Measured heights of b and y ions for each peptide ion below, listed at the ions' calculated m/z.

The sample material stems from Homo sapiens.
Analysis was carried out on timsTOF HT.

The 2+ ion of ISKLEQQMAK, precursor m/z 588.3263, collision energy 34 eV
329.218 [100] "b3"
349.190 [51] "y3"
477.249 [68] "y4"
571.345 [53] "b5"
734.350 [83] "y6"
827.462 [79] "b7"
847.434 [71] "y7"
1062.561 [64] "y9"

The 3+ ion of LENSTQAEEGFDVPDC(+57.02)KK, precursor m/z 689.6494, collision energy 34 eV
243.134 [29] "b2"
324.163 [68] "y5 2+"
431.210 [35] "y7 2+"
435.238 [35] "y3"
444.209 [100] "b4"
533.255 [45] "y9 2+"
550.265 [38] "y4"
597.777 [46] "y10 2+"
647.318 [19] "y5"
662.298 [47] "y11 2+"
673.315 [34] "b6"
697.816 [46] "y12 2+"
744.352 [49] "b7"
746.387 [24] "y6"
761.846 [52] "y13 2+"
812.370 [64] "y14 2+"
855.886 [54] "y15 2+"
861.413 [51] "y7"
873.395 [78] "b8"
912.907 [29] "y16 2+"
977.428 [70] "y17 2+"
1008.482 [37] "y8"
1059.459 [36] "b10"
1065.503 [64] "y9"
1321.554 [76] "b12"
1323.589 [15] "y11"
1394.626 [41] "y12"

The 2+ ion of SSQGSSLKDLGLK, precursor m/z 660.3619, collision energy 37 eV
317.218 [54] "y3"
430.302 [100] "y4"
545.329 [18] "y5"
673.424 [63] "y6"
960.572 [56] "y9"
1017.594 [33] "y10"

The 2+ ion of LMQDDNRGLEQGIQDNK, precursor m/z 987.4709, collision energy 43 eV
261.156 [100] "y2"
488.217 [44] "b4"
674.347 [29] "y6"
873.388 [30] "b7"
1172.536 [23] "b10"

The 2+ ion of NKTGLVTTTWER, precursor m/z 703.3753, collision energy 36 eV
344.193 [41] "b3"
514.298 [100] "b5"
613.367 [48] "b6"
714.414 [14] "b7"
793.384 [27] "y6"
892.452 [22] "y7"
1005.536 [20] "y8"
1062.558 [18] "y9"
1163.605 [23] "y10"